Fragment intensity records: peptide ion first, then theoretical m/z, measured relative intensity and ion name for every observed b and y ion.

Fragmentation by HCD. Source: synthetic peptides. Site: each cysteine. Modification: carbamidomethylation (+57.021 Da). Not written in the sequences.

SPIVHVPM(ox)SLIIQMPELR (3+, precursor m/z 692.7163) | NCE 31
1) 175.1190, 120 = y1
2) 185.0921, 80 = b2
3) 257.6528, 90 = y4^2+
4) 288.2030, 220 = y2
5) 298.1761, 60 = b3
6) 439.2336, 180 = b8^2+
7) 482.7497, 250 = b9^2+
8) 514.2984, 739 = y4
9) 534.3035, 110 = b5
10) 539.2917, 350 = b10^2+
11) 595.8337, 140 = b11^2+
12) 633.3719, 529 = b6
13) 645.3389, 699 = y5
14) 773.3975, 949 = y6
15) 877.4600, 100 = b8
16) 886.4815, 999 = y7
17) 964.4921, 190 = b9
18) 999.5656, 460 = y8
19) 1077.5762, 280 = b10
20) 1190.6602, 190 = b11
21) 1303.7443, 40 = b12

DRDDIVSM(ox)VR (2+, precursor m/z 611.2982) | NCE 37
1) 175.1190, 975 = y1
2) 272.1353, 219 = b2
3) 274.1874, 219 = y2
4) 387.1623, 390 = b3
5) 502.1892, 999 = b4
6) 508.2548, 146 = y4
7) 553.7848, 414 = y9^2+
8) 607.3232, 171 = y5
9) 615.2733, 439 = b5
10) 714.3417, 341 = b6
11) 720.4073, 146 = y6
12) 801.3737, 219 = b7
13) 835.4342, 73 = y7
14) 948.4091, 97 = b8
15) 950.4612, 73 = y8

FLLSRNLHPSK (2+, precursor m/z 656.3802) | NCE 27
1) 147.1128, 80 = y1
2) 234.1448, 70 = y2
3) 261.1598, 50 = b2
4) 331.1976, 979 = y3
5) 468.2565, 60 = y4
6) 491.2851, 160 = b8^2+
7) 526.3040, 60 = y9^2+
8) 539.8115, 50 = b9^2+
9) 582.8460, 20 = y10^2+
10) 583.3275, 170 = b10^2+
11) 617.3770, 20 = b5
12) 731.4199, 20 = b6
13) 844.5040, 120 = b7
14) 851.4846, 10 = y7
15) 938.5167, 30 = y8
16) 981.5629, 999 = b8
17) 1051.6007, 50 = y9
18) 1165.6477, 10 = b10

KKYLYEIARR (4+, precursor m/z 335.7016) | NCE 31
1) 129.1022, 239 = b2^2+
2) 175.1190, 394 = y1
3) 201.6322, 56 = y3^2+
4) 257.1972, 28 = b2
5) 258.1743, 422 = y4^2+
6) 322.6956, 999 = y5^2+
7) 331.2201, 28 = y2
8) 402.2572, 113 = y3
9) 404.2272, 943 = y6^2+
10) 420.2605, 28 = b3
11) 460.7693, 211 = y7^2+
12) 515.3412, 56 = y4
13) 542.3009, 127 = y8^2+
14) 644.3839, 42 = y5

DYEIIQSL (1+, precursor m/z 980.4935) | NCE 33
1) 132.1019, 110 = y1
2) 219.1339, 30 = y2
3) 279.0975, 190 = b2
4) 347.1925, 100 = y3
5) 408.1401, 539 = b3
6) 521.2242, 999 = b4
7) 634.3083, 150 = b5
8) 762.3668, 40 = b6
9) 849.3989, 20 = b7

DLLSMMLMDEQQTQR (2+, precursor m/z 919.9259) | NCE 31
1) 175.1190, 170 = y1
2) 229.1183, 659 = b2
3) 303.1775, 130 = y2
4) 342.2024, 290 = b3
5) 404.2252, 280 = y3
6) 429.2344, 230 = b4
7) 532.2838, 230 = y4
8) 560.2748, 70 = b5
9) 660.3423, 270 = y5
10) 691.3154, 200 = b6
11) 789.3849, 390 = y6
12) 804.3994, 90 = b7
13) 904.4119, 729 = y7
14) 935.4399, 20 = b8
15) 1035.4524, 999 = y8
16) 1148.5365, 819 = y9
17) 1279.5769, 649 = y10
18) 1410.6174, 250 = y11
19) 1497.6494, 310 = y12
20) 1610.7335, 20 = y13

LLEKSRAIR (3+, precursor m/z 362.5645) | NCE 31
1) 175.1190, 120 = y1
2) 227.1754, 30 = b2
3) 301.6903, 30 = y5^2+
4) 359.2401, 30 = y3
5) 365.7378, 220 = y6^2+
6) 430.2591, 849 = y7^2+
7) 486.8011, 999 = y8^2+
8) 798.4832, 20 = b7

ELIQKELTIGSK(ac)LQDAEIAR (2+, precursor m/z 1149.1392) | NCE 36
1) 175.1190, 190 = y1
2) 243.1339, 719 = b2
3) 246.1561, 110 = y2
4) 356.2180, 120 = b3
5) 359.2401, 190 = y3
6) 484.2766, 20 = b4
7) 488.2827, 60 = y4
8) 559.3198, 839 = y5
9) 612.3715, 50 = b5
10) 674.3468, 120 = y6
11) 741.4141, 170 = b6
12) 802.4053, 110 = y7
13) 854.4982, 30 = b7
14) 915.4894, 150 = y8
15) 1085.5950, 90 = y9
16) 1172.6270, 190 = y10
17) 1229.6484, 999 = y11
18) 1342.7325, 420 = y12
19) 1443.7802, 450 = y13
20) 1556.8643, 310 = y14
21) 1685.9069, 240 = y15
22) 1942.0604, 20 = y17